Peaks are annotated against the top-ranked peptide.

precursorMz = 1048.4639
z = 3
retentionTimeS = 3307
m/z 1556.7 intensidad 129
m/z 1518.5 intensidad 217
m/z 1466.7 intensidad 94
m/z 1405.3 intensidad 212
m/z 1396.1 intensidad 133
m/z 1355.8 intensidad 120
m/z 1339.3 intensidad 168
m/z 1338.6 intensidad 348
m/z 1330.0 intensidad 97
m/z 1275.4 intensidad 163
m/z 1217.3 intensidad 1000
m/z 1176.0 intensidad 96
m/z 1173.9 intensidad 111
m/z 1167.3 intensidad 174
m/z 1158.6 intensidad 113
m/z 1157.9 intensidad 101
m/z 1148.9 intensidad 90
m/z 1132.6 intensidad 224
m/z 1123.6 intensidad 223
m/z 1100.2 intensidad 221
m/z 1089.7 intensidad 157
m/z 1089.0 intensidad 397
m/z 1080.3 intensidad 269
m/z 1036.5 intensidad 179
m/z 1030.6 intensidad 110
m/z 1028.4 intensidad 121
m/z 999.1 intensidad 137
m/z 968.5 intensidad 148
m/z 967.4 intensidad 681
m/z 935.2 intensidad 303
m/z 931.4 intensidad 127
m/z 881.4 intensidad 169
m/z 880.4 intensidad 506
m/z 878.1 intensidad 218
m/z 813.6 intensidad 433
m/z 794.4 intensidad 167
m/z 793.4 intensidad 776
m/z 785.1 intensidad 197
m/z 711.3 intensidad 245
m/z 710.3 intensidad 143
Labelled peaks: b7 (711.3) | y13²⁺ (785.1) | y6 (793.4) | y6 M+1 (794.4) | y14²⁺ (813.6) | y15²⁺ (878.1) | y7 (880.4) | y7 M+1 (881.4) | y16²⁺ (935.2) | y8 (967.4) | y8 M+1 (968.5) | y17²⁺ (999.1) | b10-H2O (1028.4) | y9 (1080.3) | b20²⁺ (1089.0) | y19²⁺ (1100.2) | b21-H2O²⁺ (1123.6) | b21²⁺ (1132.6) | y20²⁺ (1173.9) | b22²⁺ (1176.0) | y21²⁺ (1217.3) | b12 (1275.4) | y23²⁺ (1338.6) | b25²⁺ (1355.8) | b26-H2O²⁺ (1396.1) | b26²⁺ (1405.3) | b14 (1518.5)
Call: APN[Deamidated]AIGWSFTTQNEGPEM[Oxidation]DISSPDFVC[Carbamidomethyl]R - unlikely; else APNAIGWSFTTQ[Deamidated]NEGPEM[Oxidation]DISSPDFVC[Carbamidomethyl]R - unlikely; else APNAIGWSFTTQN[Deamidated]EGPEM[Oxidation]DISSPDFVC[Carbamidomethyl]R - unlikely
Same sequence; the site is what is uncertain.
Measured neutral mass: 3142.370 Da

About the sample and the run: This one is from Verticillium longisporum. Recorded for this sample: strain: Vl43; material: culture supernatant (exoproteome); medium: simulated xylem medium; time: 4 days in test medium after 4 days pre-culture. The proteins had been digested by trypsin. MS2 spectra: CID, acquired on LTQ Orbitrap Velos. Low-resolution MS/MS; allow 0.5 m/z on fragment masses.